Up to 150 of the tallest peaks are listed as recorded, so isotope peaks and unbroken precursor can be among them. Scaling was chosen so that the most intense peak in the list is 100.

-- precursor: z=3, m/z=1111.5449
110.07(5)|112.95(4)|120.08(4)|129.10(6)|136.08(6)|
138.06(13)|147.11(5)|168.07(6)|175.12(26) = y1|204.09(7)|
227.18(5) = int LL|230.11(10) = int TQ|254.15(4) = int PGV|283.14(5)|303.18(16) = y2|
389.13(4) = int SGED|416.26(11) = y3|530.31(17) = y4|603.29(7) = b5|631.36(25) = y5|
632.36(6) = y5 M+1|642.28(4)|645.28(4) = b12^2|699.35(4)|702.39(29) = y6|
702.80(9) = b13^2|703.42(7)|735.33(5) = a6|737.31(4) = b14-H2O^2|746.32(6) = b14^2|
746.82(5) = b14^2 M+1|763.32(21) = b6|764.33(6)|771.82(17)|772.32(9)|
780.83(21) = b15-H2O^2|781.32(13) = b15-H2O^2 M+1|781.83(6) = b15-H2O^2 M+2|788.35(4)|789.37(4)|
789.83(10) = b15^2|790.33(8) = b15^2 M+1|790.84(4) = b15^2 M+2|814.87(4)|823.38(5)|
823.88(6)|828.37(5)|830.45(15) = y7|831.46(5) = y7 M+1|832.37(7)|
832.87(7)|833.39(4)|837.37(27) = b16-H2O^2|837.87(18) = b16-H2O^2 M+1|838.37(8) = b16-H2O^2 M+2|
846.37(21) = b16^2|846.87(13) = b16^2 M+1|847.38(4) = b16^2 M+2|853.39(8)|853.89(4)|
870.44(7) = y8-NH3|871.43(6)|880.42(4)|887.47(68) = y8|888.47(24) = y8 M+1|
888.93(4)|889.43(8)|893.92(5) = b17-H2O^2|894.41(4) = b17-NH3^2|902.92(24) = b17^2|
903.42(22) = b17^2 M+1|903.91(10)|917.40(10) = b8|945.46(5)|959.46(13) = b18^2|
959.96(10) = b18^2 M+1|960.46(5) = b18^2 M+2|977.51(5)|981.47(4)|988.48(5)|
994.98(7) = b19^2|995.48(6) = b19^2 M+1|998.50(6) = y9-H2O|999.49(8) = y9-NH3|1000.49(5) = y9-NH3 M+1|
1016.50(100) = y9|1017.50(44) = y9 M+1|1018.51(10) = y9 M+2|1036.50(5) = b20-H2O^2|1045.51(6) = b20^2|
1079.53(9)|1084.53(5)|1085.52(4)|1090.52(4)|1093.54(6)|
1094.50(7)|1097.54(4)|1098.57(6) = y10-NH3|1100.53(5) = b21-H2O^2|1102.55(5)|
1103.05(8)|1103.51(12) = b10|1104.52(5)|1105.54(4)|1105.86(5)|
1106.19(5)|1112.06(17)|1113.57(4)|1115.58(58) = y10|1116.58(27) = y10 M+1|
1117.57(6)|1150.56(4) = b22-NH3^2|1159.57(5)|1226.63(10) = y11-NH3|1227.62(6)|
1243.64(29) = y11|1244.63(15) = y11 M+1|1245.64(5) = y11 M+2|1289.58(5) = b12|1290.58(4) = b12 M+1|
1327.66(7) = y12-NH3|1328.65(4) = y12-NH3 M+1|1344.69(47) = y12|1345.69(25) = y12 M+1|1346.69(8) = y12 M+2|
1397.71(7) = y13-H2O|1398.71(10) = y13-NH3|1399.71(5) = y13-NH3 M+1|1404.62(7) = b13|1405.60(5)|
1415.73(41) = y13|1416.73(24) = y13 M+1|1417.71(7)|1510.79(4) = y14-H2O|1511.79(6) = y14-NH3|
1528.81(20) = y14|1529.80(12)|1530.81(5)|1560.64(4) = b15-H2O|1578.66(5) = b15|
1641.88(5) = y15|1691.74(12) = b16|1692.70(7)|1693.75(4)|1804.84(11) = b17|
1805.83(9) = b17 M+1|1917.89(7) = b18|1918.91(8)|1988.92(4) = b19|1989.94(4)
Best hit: VREAM(ox)C(cam)PGVSGEDSSLLLATQVEGQATNLQR
Probability: 99%
PTMs: oxidation on M5 and carbamidomethylation on C6; Molecular formula: C136H230N42O51S2; Monoisotopic mass: 3331.6137 Da; Precursor mass error: -0.2 ppm; Backbone bonds with an ion: 23 of 30; Order taken from the database: V1-M5, P7-G8, V9-S10, G11-E12

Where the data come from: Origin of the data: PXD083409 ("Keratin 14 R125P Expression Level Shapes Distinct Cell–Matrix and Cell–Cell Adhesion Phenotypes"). Species: Homo sapiens. The protease here was trypsin. The instrument was Q Exactive HF.